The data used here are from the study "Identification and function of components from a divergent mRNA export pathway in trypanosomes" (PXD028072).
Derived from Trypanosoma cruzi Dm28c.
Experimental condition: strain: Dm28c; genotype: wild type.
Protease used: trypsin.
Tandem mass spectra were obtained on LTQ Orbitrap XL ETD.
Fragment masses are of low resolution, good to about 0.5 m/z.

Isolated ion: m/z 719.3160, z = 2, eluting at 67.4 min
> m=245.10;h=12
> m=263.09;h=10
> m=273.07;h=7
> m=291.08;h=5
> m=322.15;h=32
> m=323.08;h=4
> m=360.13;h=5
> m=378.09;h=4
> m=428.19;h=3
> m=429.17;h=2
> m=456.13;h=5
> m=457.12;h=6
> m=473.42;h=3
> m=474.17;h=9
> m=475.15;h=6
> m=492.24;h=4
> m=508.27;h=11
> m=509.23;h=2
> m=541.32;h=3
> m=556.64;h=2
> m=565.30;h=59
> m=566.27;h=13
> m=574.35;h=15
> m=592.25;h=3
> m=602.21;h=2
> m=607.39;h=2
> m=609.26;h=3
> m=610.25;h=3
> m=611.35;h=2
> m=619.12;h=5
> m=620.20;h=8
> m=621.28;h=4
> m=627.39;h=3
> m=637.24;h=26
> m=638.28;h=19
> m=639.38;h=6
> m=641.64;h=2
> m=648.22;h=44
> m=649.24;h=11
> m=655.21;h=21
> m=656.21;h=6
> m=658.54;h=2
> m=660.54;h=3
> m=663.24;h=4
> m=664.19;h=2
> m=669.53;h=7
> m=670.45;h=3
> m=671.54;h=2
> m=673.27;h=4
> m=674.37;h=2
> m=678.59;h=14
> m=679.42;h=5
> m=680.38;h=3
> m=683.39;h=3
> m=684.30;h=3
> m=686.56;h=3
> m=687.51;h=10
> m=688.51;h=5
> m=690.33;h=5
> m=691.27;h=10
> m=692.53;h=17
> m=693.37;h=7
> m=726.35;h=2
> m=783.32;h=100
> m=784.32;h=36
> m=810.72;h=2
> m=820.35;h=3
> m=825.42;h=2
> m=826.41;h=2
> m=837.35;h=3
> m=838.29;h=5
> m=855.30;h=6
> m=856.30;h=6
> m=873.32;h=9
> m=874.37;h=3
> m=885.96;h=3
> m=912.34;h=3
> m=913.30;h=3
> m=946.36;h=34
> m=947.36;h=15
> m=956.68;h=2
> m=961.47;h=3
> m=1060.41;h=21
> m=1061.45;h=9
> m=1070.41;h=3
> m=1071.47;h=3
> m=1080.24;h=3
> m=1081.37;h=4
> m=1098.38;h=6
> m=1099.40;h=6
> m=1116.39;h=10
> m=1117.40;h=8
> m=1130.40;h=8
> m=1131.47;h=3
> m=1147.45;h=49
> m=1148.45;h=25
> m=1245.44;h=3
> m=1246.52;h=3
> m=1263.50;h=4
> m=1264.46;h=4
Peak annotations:
y7: 783.32
b4: 508.27
b5 +F: 655.21
b6 +A: 726.35
b7 +E: 855.30
b11: 1263.50
y4-H2O: 428.19
y5-H2O: 565.30
y8-H2O: 912.34
b5-H2O: 637.24
b7-H2O: 837.35
b10-H2O: 1116.39
b11-H2O: 1245.44
b4 M+1: 509.23
b5 M+1: 656.21
y7 M+1: 784.32
b10-H2O M+1: 1117.40
b11-H2O M+1: 1246.52
b11 M+1: 1264.46
Ranked matches:
1) SC[Carbamidomethyl]M[Oxidation]LFAEHAAER	high
Precursor error: -0.2 ppm
Explained intensity: 33%
Backbone bonds with an ion: 5 of 11
Taxon: Trypanosoma cruzi
Observed mass: 1436.617 Da
Stretches of unproven order: S1-L4, H8-E11